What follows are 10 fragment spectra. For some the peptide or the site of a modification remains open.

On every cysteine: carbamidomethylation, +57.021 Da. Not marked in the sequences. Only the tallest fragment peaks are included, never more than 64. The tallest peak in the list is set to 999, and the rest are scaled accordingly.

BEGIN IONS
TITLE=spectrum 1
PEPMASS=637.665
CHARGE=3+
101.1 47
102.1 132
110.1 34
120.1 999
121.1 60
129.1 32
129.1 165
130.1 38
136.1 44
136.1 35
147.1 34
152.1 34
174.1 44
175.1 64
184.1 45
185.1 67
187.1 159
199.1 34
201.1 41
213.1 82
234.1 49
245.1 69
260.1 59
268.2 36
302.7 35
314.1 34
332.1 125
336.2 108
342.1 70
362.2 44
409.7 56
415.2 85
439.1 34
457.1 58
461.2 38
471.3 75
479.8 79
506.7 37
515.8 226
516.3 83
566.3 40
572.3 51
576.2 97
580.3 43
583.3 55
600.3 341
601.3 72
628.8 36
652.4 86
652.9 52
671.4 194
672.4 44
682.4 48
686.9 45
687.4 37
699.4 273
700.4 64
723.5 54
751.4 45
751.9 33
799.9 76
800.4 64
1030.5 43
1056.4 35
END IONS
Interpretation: unassigned

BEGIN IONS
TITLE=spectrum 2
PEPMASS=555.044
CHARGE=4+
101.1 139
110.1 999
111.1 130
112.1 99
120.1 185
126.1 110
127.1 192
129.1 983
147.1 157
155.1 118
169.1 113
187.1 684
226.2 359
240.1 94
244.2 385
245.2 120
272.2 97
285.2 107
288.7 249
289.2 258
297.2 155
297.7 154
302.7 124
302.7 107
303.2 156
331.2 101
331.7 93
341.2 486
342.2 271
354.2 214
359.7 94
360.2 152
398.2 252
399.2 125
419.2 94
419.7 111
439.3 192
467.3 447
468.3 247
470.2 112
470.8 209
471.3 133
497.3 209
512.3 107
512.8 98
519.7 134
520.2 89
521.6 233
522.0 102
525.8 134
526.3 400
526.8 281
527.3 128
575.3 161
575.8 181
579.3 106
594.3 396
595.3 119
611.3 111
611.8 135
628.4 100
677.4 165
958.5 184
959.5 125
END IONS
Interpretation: none found

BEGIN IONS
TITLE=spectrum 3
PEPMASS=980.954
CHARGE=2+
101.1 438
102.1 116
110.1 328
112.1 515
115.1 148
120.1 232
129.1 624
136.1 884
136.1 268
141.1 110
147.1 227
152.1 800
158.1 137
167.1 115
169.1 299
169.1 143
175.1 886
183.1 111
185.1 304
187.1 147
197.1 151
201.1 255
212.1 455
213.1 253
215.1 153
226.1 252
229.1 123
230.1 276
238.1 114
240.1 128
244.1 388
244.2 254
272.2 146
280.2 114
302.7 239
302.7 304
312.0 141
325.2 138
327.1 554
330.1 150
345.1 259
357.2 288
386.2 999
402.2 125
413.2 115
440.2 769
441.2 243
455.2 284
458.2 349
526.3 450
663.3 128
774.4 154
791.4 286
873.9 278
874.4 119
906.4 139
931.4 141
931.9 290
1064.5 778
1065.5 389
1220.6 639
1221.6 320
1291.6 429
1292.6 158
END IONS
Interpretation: SRTMEPM[Oxidation]T[Phospho]GTMALLVAR (confidence 0.40); else SRT[Phospho]M[Oxidation]EPMTGTMALLVAR (confidence 0.35); else SRT[Phospho]MEPM[Oxidation]TGTMALLVAR (confidence 0.10); else S[Phospho]RTMEPM[Oxidation]TGTMALLVAR (confidence 0.05)
Fragment annotation, taking the likeliest candidate:
- y1, 175.1
- y4-H2O, 440.2
- b3-H2O or y3-H2O, 327.1
- b2, 244.1
- y4, 458.2
- p-H3PO4++, 931.9
- b3 or y3, 345.1
- b2-H2O, 226.1
- y4-H2O M+1, 441.2
- y9, 931.4
- y1-NH3, 158.1
- y2-NH3, 229.1
- y8, 874.4

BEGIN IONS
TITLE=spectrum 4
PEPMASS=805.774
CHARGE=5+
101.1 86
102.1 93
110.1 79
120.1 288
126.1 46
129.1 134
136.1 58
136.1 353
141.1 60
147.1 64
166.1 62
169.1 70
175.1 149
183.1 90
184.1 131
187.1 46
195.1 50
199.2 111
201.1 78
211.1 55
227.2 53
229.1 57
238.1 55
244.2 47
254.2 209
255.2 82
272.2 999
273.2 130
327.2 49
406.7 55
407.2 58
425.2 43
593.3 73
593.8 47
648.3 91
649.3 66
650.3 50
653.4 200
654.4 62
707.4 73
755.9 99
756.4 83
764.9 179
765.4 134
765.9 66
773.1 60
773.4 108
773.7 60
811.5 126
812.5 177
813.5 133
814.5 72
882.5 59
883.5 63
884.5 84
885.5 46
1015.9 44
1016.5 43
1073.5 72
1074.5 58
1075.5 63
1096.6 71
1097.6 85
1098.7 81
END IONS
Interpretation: none found

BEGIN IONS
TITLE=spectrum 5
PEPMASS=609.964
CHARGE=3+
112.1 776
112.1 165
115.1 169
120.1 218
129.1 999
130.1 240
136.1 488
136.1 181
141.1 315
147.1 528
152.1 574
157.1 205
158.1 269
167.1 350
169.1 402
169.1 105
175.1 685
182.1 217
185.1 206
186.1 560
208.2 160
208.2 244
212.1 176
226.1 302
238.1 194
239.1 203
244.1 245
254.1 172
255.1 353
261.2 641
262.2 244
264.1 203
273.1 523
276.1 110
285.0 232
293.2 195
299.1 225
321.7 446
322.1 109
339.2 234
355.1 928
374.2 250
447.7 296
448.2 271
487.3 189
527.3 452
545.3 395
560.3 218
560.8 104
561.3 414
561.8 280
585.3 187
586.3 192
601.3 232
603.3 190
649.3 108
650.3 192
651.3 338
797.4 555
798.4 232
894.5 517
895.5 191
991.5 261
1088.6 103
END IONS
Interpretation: RS[Phospho]ARASQPM[Oxidation]PFSIAGR (confidence 0.80); else RSARAS[Phospho]QPM[Oxidation]PFSIAGR (confidence 0.05)
Fragment annotation, taking the likeliest candidate:
- a1, 129.1
- b6++, 355.1
- y1, 175.1
- y3++ or b4-H3PO4+++, 152.1
- y8, 894.5
- b2-H3PO4, 226.1
- y8++, 447.7
- y1-NH3, 158.1
- y9, 991.5
- y7++, 374.2
- imm. F, 120.1
- y10++, 560.3
- y1-H2O, 157.1
- y6, 650.3
- y8 M+1, 895.5
- b4++, 276.1

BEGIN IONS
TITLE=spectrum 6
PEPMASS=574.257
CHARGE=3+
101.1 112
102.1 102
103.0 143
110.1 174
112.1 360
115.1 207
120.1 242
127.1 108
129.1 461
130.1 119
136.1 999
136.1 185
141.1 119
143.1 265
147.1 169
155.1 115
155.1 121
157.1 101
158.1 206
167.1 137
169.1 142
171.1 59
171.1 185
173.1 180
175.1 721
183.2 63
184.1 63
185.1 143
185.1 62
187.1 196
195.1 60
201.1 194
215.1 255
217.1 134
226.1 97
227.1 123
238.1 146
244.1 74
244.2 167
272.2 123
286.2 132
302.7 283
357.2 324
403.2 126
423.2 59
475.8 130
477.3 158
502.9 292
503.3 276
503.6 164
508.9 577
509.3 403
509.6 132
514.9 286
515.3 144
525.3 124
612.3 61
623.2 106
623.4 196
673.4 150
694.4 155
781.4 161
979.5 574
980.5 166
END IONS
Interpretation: unknown

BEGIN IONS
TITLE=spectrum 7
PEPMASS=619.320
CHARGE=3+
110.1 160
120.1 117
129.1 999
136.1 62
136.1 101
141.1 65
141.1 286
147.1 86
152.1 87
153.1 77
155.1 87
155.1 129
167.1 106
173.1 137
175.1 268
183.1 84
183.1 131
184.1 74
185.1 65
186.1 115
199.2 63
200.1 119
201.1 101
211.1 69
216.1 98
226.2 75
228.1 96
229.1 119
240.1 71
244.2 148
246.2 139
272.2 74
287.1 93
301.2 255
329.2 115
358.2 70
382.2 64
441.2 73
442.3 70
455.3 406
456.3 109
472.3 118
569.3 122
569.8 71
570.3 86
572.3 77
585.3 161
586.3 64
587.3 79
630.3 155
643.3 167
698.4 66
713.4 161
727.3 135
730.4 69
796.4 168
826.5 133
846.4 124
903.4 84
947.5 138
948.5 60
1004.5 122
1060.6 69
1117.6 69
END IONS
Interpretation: TGMLS[Phospho]M[Oxidation]GKQLLLAIGAR (confidence 0.80); else T[Phospho]GMLSM[Oxidation]GKQLLLAIGAR (confidence 0.15); else T[Phospho]GM[Oxidation]LSMGKQLLLAIGAR (confidence 0.05)
Fragment annotation, taking the likeliest candidate:
- b2-H2O, 141.1
- y1, 175.1
- y7, 713.4
- y5++, 244.2
- y2, 246.2
- y13++, 727.3
- y8, 826.5
- y2-NH3, 229.1
- b5-H3PO4, 472.3
- y2-H2O, 228.1
- y3++, 152.1
- b10++, 572.3
- b3-H2O, 272.2

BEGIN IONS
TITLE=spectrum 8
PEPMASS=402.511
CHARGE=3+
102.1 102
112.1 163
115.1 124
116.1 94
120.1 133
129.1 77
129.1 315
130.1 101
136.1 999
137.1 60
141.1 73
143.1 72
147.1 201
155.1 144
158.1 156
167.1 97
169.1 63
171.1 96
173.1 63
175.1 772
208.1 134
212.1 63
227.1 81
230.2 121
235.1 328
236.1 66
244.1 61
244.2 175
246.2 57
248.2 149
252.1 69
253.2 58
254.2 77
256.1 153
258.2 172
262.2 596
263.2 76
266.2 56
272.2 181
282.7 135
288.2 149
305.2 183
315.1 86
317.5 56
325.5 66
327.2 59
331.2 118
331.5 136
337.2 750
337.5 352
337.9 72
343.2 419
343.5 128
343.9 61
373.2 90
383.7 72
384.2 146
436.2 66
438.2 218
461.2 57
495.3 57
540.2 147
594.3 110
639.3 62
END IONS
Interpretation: no peptide assigned

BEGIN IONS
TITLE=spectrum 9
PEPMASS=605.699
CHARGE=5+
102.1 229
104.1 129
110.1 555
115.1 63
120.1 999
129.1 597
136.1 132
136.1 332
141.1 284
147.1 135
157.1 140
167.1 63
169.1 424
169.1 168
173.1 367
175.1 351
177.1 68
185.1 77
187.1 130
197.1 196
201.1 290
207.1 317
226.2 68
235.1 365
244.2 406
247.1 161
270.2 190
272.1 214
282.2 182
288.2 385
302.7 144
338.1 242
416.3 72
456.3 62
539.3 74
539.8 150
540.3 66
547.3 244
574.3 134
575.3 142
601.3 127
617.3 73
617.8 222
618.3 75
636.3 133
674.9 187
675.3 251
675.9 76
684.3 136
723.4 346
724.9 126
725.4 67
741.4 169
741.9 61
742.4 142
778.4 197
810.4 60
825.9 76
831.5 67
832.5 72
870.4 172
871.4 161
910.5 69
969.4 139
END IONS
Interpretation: no confident match

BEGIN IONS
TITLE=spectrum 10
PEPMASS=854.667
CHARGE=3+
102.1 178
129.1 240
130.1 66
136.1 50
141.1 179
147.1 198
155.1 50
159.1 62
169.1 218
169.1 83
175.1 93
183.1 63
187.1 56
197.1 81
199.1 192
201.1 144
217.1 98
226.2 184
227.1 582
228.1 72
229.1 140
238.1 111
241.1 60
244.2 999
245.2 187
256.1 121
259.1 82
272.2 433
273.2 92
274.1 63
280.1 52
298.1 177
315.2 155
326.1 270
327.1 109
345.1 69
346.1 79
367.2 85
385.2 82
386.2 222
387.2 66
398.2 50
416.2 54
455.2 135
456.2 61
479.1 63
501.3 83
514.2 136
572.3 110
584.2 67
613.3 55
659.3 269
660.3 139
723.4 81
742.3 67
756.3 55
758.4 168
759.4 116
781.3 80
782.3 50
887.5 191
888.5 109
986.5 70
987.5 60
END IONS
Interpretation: no peptide assigned

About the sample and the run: Sample origin: Neurospora crassa. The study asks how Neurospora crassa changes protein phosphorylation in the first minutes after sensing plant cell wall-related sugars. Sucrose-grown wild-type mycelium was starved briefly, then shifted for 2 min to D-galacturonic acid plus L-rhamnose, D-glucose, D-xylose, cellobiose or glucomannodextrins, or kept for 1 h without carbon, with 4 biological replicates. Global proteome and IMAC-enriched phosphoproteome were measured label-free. Acquired on Q Exactive. Fragment masses are of low resolution, good to about 0.5 m/z.